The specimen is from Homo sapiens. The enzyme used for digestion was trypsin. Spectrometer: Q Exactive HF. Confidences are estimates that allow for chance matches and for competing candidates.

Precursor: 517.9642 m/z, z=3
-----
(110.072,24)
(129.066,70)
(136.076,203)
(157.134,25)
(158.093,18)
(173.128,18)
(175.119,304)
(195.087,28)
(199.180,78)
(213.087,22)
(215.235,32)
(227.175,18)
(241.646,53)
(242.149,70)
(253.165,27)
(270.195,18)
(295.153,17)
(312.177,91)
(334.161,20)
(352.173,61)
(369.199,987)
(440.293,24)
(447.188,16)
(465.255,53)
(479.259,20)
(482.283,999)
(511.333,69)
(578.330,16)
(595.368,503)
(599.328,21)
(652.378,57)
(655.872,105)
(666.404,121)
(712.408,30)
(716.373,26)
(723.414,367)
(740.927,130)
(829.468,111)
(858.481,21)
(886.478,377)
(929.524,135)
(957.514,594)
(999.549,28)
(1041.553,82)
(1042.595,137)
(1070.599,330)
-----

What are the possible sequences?
AGLLRPDYALLGHR (prob. 99%)

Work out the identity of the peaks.
482.28 (y4+), 369.20 (y3+), 957.51 (b9+), 595.37 (y5+), 886.48 (b8+), 723.41 (b7+), 1070.60 (b10+), 175.12 (y1+), 136.08 (imm Y), 929.52 (a9+), 740.93 (y13++), 666.40 (y6+), 829.47 (y7+), 655.87 (y11++), 312.18 (y2+), 1041.55 (y9+), 199.18 (internal-LL-CO), 129.07 (b2+), 242.15 (b3+), 511.33 (b5+), 352.17 (y3-NH3+), 465.26 (y4-NH3+), 241.65 (y4++), 712.41 (y12++), 195.09 (internal-GH), 110.07 (imm H), 213.09 (internal-PD), 858.48 (a8+), 599.33 (y10++), 479.26 (b9++), 158.09 (y1-NH3+), 227.18 (internal-LL), 295.15 (y2-NH3+), 447.19 (internal-PDYA)